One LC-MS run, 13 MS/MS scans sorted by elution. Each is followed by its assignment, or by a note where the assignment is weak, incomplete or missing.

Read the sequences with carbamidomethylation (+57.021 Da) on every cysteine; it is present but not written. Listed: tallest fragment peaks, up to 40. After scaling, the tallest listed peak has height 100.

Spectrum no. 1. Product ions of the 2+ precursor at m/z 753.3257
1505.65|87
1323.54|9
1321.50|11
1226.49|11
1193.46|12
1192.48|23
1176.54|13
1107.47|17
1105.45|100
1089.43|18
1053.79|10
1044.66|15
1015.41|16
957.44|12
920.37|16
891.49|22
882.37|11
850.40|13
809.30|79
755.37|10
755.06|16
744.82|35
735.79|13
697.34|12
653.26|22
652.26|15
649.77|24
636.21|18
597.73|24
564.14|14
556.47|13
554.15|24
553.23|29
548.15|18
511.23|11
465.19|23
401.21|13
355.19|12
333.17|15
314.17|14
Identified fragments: 809.30 (y7), 1105.45 (y10 +PAQ), 553.23 (y10^2), 1192.48 (y11 +S), 1321.50 (y12 +E), 314.17 (b3 +ALE), 401.21 (b4 +S), 697.34 (b7 +PAQ), 652.26 (y12-18^2), 850.40 (b9-18), 744.82 (precursor-17^2)
Possible peptides:
  ALESPAQGNSDECK (0.60)
  other (0.40)
Measured neutral mass: 1504.637 Da

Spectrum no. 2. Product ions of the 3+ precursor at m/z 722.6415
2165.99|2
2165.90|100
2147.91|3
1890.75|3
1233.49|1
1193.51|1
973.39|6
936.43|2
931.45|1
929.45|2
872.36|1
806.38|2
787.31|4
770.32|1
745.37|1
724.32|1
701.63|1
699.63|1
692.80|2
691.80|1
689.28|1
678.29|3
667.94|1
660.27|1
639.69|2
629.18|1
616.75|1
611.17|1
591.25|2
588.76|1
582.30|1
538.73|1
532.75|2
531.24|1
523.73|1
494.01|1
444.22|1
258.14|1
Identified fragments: 591.25 (y5), 678.29 (y6 +S), 806.38 (y7 +K), 532.75 (y9^2 +EE), 1193.51 (y10 +E), 787.31 (b7), 973.39 (b8 +W), 1890.75 (b16), 258.14 (y2-18), 660.27 (y6-18), 523.73 (y9-18^2), 588.76 (y10-17^2), 872.36 (b15-18^2), 2165.90 (precursor)
Possible peptides:
  GREEEEGWEEEKSGEEEK (0.90)
Modifications: none
Theoretical neutral mass: 2164.9033 Da
Bond coverage: 7 of 17
Organism: Mus musculus
Measured neutral mass: 2164.903 Da

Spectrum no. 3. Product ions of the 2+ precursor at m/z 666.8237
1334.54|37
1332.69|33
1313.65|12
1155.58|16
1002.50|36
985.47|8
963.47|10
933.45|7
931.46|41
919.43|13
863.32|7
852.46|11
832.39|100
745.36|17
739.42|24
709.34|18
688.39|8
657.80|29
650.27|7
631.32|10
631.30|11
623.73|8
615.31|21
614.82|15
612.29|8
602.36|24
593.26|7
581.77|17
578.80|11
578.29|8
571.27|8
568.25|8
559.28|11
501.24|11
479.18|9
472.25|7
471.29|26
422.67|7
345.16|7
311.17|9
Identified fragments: 471.29 (y4), 631.32 (y5 +C), 745.36 (y6 +N), 832.39 (y7 +S), 931.46 (y8 +V), 1002.50 (y9 +A), 581.77 (y10^2 +C), 501.24 (b5), 985.47 (y9-17)
Possible peptides:
  IGCAVSNCPNLK (0.99)
Modifications: only the fixed ones
Theoretical neutral mass: 1331.6326 Da
Bond coverage: 7 of 11
Organism: Mus musculus
Measured neutral mass: 1331.633 Da

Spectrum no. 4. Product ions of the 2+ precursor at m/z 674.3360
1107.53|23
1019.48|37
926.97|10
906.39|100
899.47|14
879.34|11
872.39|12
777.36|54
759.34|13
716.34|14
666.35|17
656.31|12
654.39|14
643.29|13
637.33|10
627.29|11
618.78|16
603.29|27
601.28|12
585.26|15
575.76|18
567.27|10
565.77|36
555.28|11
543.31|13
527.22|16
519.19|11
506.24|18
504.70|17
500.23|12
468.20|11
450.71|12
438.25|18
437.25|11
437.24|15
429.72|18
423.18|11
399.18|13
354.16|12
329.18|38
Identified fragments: 506.24 (y4), 603.29 (y5 +P), 777.36 (y7 +SS), 906.39 (y8 +E), 1019.48 (y9 +L), 329.18 (b3 +SLQ), 759.34 (y7-18), 565.77 (y10-17^2)
Possible peptides:
  SLQLESSPTEEK (0.90)
Modifications: none
Theoretical neutral mass: 1346.6565 Da
Bond coverage: 5 of 11
Organism: Mus musculus
Measured neutral mass: 1346.657 Da

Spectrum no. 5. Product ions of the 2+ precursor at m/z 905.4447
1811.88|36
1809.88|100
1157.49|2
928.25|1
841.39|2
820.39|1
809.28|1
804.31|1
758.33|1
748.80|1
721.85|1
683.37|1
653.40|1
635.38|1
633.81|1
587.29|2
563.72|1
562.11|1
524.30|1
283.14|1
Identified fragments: 653.40 (y7), 841.39 (y16^2), 683.37 (b6), 1157.49 (b10), 1809.88 (precursor)
Possible peptides:
  KPDQTLDEDDPGAAPLK (0.60)
  other (0.40)
Measured neutral mass: 1808.875 Da

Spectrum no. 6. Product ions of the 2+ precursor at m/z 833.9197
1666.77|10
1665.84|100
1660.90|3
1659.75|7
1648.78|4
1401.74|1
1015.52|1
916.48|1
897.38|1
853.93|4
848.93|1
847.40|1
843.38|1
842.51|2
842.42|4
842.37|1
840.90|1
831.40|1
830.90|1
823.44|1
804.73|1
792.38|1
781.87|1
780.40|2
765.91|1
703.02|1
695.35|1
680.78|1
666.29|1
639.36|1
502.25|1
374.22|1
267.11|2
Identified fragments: 374.22 (y3 +AQR), 916.48 (y9), 267.11 (b2 +HE)
Possible peptides:
  HESGQLVAETGALAQR (0.60)
  other (0.40)
Measured neutral mass: 1665.825 Da

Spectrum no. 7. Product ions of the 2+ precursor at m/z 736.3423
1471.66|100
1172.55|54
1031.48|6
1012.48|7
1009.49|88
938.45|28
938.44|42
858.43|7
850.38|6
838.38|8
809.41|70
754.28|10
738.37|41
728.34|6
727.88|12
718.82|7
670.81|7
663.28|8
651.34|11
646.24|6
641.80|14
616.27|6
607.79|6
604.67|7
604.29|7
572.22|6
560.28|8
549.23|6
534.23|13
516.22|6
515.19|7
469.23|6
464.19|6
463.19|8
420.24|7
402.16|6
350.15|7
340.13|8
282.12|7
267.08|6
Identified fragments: 651.34 (y5), 738.37 (y6 +S), 809.41 (y7 +A), 938.45 (y8 +E), 1009.49 (y9 +A), 1172.55 (y10 +Y), 463.19 (b4), 534.23 (b5 +A), 663.28 (b6 +E), 641.80 (y11-18^2), 670.81 (y12-17^2), 282.12 (b3-18), 516.22 (b5-18), 646.24 (b6-17)
Possible peptides:
  NGQYAEASALYER (0.99)
Modifications: none
Theoretical neutral mass: 1470.6739 Da
Bond coverage: 6 of 12
Organism: Mus musculus
Measured neutral mass: 1470.670 Da

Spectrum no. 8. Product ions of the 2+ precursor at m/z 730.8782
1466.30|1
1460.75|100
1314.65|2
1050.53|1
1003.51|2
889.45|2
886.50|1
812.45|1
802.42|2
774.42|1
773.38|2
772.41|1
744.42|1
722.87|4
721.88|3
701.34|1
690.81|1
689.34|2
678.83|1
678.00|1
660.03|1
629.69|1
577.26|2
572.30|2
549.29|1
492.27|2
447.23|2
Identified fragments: 447.23 (y5), 689.34 (y7 +LE), 802.42 (y8 +L), 889.45 (y9 +S), 1003.51 (y10 +N), 572.30 (b5), 772.41 (b7 +SL), 1314.65 (b13), 744.42 (a7), 721.88 (precursor-18^2), 1460.75 (precursor)
Possible peptides:
  KSELNSLLEGGEGK (0.90)
Modifications: none
Theoretical neutral mass: 1459.7518 Da
Bond coverage: 6 of 13
Organism: Mus musculus
Measured neutral mass: 1459.742 Da

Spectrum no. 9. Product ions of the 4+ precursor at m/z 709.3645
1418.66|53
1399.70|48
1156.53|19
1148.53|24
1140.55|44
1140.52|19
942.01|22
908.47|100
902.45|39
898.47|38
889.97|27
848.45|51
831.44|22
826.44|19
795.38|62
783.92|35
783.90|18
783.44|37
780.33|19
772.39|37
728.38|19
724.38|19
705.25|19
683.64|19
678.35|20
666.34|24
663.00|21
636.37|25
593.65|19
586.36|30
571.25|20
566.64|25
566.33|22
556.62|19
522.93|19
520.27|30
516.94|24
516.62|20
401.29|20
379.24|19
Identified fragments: 666.34 (y5), 795.38 (y6 +E), 908.47 (y7 +L), 1140.55 (y9 +TM), 379.24 (b3 +KHI), 898.47 (b16^2)
Possible peptides:
  KHILAAHEIIHSNTETMLEEQVYK (0.90)
Modifications: none
Theoretical neutral mass: 2833.4433 Da
Bond coverage: 6 of 23
Organism: Mus musculus
Measured neutral mass: 2833.429 Da

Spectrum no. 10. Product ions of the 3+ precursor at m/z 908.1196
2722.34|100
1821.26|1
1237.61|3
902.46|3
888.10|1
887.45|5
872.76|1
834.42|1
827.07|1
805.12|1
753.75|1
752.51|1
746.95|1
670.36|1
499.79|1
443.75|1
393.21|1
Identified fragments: 499.79 (b9^2), 834.42 (b15^2), 902.46 (precursor-17^3), 2722.34 (precursor)
Possible peptides:
  HILAAHEIIHSNTETM[Oxidation]LEEQVYK (0.60)
  other (0.40)
Measured neutral mass: 2721.337 Da

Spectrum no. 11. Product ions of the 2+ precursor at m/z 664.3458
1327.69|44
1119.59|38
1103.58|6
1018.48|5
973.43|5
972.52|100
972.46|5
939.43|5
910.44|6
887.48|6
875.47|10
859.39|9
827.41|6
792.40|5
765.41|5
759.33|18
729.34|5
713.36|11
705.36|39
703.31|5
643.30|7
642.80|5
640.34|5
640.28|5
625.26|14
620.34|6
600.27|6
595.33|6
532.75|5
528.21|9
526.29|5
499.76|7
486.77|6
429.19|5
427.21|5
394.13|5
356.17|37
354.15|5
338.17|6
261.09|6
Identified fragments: 705.36 (y6), 875.47 (y8 +GL), 972.52 (y9 +P), 486.77 (y9^2), 1119.59 (y10 +F), 356.17 (b3 +AHF), 1327.69 (precursor)
Possible peptides:
  AHFPGLPQASFR (0.90)
Modifications: none
Theoretical neutral mass: 1326.6833 Da
Bond coverage: 4 of 11
Organism: Mus musculus
Measured neutral mass: 1326.677 Da

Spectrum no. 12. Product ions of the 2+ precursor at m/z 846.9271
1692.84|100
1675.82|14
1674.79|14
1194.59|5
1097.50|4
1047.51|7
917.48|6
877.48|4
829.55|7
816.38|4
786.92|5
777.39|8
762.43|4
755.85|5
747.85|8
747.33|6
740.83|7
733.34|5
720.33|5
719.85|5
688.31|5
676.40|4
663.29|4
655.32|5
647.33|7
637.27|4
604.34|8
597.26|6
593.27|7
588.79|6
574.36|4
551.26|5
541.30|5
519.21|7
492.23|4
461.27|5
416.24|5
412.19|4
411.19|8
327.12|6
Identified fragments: 604.34 (y5), 917.48 (y8 +NAQ), 647.33 (b6)
Possible peptides:
  FLSGELENAQSTLQR (0.60)
  other (0.40)
Measured neutral mass: 1691.840 Da

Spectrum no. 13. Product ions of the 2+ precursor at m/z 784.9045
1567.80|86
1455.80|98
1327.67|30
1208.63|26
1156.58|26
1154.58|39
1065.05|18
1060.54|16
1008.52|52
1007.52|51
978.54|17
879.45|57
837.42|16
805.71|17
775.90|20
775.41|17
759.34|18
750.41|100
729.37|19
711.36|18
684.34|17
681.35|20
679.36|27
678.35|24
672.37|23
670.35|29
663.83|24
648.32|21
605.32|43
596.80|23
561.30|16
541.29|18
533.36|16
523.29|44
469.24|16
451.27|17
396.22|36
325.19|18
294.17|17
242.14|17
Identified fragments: 451.27 (y3 +LYR), 750.41 (y6 +ALD), 879.45 (y7 +E), 1007.52 (y8 +Q), 1154.58 (y9 +F), 663.83 (y11^2 +TA), 242.14 (b2 +LQ), 561.30 (b5 +TAF), 325.19 (b3-18), 396.22 (b4-18), 775.41 (precursor-18^2), 775.90 (precursor-17^2), 1567.80 (precursor), 1008.52 (y8 M+1)
Possible peptides:
  LQTAFQEALDLYR with an M+1 precursor (0.90)
Modifications: none
Theoretical neutral mass: 1566.8042 Da
Bond coverage: 6 of 12
Measured neutral mass: 1567.794 Da (M+1 peak)

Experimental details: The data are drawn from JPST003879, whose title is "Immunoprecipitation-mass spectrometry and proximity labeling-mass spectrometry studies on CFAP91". Sampled organism(s): Mus musculus. Experimental condition: method: nanoLC-MS/MS, timsTOF Pro. Digestion: trypsin.